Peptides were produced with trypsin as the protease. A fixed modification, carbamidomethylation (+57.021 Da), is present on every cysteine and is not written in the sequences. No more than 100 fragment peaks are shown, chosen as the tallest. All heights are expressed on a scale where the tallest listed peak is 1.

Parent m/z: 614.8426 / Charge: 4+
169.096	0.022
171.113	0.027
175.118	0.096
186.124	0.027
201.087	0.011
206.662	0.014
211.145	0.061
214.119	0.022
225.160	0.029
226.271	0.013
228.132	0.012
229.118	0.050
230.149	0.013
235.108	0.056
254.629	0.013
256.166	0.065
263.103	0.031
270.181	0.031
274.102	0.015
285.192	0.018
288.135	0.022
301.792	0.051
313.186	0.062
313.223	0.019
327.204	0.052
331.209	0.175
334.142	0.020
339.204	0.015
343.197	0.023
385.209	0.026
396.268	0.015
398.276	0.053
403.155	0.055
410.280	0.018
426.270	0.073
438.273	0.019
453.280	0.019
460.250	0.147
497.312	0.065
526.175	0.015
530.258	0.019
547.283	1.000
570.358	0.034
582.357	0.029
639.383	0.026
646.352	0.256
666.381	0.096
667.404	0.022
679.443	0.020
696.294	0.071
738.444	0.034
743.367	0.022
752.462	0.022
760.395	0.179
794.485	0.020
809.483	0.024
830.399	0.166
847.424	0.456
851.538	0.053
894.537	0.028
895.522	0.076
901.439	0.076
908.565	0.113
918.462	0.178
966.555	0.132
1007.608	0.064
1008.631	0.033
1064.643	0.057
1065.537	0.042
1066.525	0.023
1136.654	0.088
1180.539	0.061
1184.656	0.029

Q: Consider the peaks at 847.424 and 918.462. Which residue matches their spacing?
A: The step is 71.038; alanine (A) has residue mass 71.037 and matches it.

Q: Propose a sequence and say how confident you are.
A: GVVGLATKPAIGVLDFASNVSEGVR
Reliability: firm, 99%

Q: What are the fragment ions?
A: 175.118: y1 | 331.209: y3 | 460.250: y4 | 547.283: y5 | 646.352: y6 | 760.395: y7 | 847.424: y8 | 918.462: y9 | 1065.537: y10 | 256.166: b3 | 313.186: b4 | 426.270: b5 | 497.312: b6 | 894.537: b10 | 1064.643: b12 | 582.357: b13(2+) | 530.258: y5-NH3 | 743.367: y7-NH3 | 830.399: y8-NH3 | 901.439: y9-NH3 | 285.192: a4 | 398.276: a5 | 169.096: int. PA | 171.113: int. GL | 186.124: int. NV-CO | 214.119: int. NV | 229.118: int. LD | 230.149: int. TK | 235.108: int. DF-CO | 263.103: int. DF | 270.181: int. VGL | 274.102: int. SEG | 327.204: int. TKP | 334.142: int. DFA | 339.204: int. PAIG | 343.197: int. GLAT | 385.209: int. GVLD | 438.273: int. PAIGV